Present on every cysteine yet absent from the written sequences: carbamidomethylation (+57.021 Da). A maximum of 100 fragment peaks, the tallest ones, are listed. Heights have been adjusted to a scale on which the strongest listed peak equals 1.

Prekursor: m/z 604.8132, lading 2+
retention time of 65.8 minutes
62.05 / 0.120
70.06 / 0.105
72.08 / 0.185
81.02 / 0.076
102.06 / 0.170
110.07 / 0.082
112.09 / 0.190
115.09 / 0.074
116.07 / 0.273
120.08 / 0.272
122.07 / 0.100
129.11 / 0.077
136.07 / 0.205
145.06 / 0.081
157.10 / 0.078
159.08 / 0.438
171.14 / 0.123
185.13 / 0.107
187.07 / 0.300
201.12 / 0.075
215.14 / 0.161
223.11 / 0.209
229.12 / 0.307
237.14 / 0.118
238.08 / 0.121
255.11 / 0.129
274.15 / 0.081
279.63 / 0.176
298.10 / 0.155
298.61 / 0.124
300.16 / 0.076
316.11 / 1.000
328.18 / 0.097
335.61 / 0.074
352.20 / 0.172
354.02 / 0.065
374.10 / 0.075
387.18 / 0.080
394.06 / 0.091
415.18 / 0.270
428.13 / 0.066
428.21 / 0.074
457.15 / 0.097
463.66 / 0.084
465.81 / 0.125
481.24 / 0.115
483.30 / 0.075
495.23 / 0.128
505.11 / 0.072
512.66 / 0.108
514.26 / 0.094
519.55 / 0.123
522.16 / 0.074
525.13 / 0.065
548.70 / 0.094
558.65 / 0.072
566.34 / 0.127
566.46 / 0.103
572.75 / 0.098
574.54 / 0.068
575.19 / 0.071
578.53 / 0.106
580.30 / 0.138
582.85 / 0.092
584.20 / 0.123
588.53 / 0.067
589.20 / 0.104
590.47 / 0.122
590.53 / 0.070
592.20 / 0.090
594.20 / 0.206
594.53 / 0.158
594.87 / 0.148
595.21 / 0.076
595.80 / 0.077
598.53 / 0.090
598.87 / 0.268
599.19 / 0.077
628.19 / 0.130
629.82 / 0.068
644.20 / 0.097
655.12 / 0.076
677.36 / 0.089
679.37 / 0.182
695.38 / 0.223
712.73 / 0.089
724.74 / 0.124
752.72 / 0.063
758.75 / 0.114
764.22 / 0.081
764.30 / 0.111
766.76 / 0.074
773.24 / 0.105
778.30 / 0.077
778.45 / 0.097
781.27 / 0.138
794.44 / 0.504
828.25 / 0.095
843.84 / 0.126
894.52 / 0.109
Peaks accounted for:
| m/z | ion |
|---|---|
| 116.07 | y1 |
| 215.14 | y2 |
| 352.20 | y3 |
| 566.34 | y5 |
| 695.38 | y6 |
| 794.44 | y7 |
| 187.07 | b2 |
| 316.11 | b3 |
| 415.18 | b4 |
| 514.26 | b5 |
| 677.36 | y6-H2O |
| 159.08 | a2 |
| 595.80 | prec-H2O 2+ |
| 300.16 | internal-AEV |
| 481.24 | internal-ETIH |
| 70.06 | Imm-P |
| 72.08 | Imm-V |
| 102.06 | Imm-E |
Putative peptide: DAEVVETIHVP
Reliability: 99%
Modifications: none; Precursor error: +2.8 ppm; Cleavages seen: 8 of 10; Peptide ends: one end was not made by the enzyme

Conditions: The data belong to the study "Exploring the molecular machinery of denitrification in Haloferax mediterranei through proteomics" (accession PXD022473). The origin of the sample is Haloferax mediterranei ATCC 33500. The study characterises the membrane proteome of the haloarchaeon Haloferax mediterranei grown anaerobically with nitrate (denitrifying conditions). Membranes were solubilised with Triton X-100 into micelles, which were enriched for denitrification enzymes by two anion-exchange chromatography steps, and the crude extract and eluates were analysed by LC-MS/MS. The sample: strain: R-4 (ATCC 33500); material: membrane fraction (detergent micelles); genotype: wild type; treatment: anaerobic with 50 mM nitrate (denitrifying); time: 6 days anaerobic incubation; medium: 20% salt water with 0.5% yeast extract; extract: Triton X-100 solubilised membrane proteins; method: reversed-phase peptide LC, positive ESI QTOF, Auto MS/MS. enzyme=trypsin. Peptides were fragmented with CID.